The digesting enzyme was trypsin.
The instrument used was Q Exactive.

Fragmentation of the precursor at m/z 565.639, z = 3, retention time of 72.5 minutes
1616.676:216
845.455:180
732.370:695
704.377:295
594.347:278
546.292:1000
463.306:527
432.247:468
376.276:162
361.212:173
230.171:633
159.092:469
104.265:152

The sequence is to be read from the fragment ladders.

Neutral mass 1693.895 Da (precursor m/z 565.639, 3+).

y ladder (C-terminus first), start = water + proton (19.018):
y1 376.276: +357.258 = K(+229.16)
y2 463.306: +87.030 = S
y3 594.347: +131.041 = M
Last y -> MH+ (whole peptide): 1100.56 = a stretch of undetermined residues

b series | from N-terminus | start H+ (1.007):
b1 361.212: +360.205 = M with the terminal +229.16
b2 432.247: +71.035 = A
b3 546.292: +114.045 = N
b4 732.370: +186.078 = W
b5 845.455: +113.085 = L/I

Joining the ladders at b 845.455 and y 594.347: 256.11 = possibly Q + Q

Reading, N- to C-terminus: [TMT6plex]-MANWL{256.11}MSK[TMT6plex] (unresolved stretches are given as masses). Read L as L or I.

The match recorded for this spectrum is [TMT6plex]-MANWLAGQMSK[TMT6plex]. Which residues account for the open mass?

- AGQ: calculated 256.117, observed 256.11
Peptide mass: 1693.905 Da (calculated).

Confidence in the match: very high
Peak assignments:
y1	376.276
y2	463.306
y3	594.347
b1	361.212
b2	432.247
b3	546.292
b4	732.370
b5	845.455
a4	704.377
immonium W	159.092
intact tag	230.171